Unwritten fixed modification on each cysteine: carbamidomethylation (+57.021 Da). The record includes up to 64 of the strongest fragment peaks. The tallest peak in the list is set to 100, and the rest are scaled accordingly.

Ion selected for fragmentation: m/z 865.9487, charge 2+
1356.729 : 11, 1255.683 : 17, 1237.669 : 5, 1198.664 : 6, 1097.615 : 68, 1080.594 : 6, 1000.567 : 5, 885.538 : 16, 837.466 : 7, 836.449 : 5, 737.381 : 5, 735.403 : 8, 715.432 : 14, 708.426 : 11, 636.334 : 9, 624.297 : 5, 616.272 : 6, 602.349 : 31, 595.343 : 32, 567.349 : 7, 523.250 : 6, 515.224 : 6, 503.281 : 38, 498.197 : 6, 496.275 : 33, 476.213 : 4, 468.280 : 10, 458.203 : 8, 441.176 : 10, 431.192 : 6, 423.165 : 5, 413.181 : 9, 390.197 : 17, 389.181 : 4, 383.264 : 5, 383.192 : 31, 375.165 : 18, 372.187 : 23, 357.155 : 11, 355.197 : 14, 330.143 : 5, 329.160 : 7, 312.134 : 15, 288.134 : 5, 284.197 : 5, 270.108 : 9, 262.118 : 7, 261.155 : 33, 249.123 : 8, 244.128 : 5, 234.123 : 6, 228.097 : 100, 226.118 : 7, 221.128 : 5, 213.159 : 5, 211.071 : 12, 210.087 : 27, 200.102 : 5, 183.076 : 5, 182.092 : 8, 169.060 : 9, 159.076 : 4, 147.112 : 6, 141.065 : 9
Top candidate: (+42.01)-ANFTGTPDGLIVIENK, probability 65%
Precursor neutral mass: 1729.883 Da
Marked peaks: TG-H2O internal at 141.07; y1 at 147.11; TG internal at 159.08; a2 at 200.10; b2-H2O at 210.09; b2-NH3 at 211.07; IV internal at 213.16; FT-CO internal at 221.13; b2 at 228.10; NF-CO internal at 234.12; y2-NH3 at 244.13; FT internal at 249.12; y2 at 261.16; NF internal at 262.12; PDG internal at 270.11; GLI internal at 284.20; b3-H2O at 357.16; y3-H2O at 372.19; b3 at 375.17; PDGL internal at 383.19; GLIV internal at 383.26; y3 at 390.20; b4-H2O at 458.20; b4 at 476.21; PDGLI internal at 496.28; y4 at 503.28; b5-H2O at 515.22; PDGLIV internal at 595.34; y5 at 602.35; b6-H2O at 616.27; y6 at 715.43; y8 at 885.54; y9 at 1000.57; y10-NH3 at 1080.59; y10 at 1097.62; y11 at 1198.66; y12-H2O at 1237.67; y12 at 1255.68; y13 at 1356.73

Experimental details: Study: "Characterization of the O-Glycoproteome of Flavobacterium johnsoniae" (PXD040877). Sample organism: Flavobacterium johnsoniae UW101. Sample details: strain: UW101; extract: SDS-PAGE gel bands, trypsin digest. Peptides were generated by digestion with trypsin. Data acquired on Orbitrap Fusion Lumos.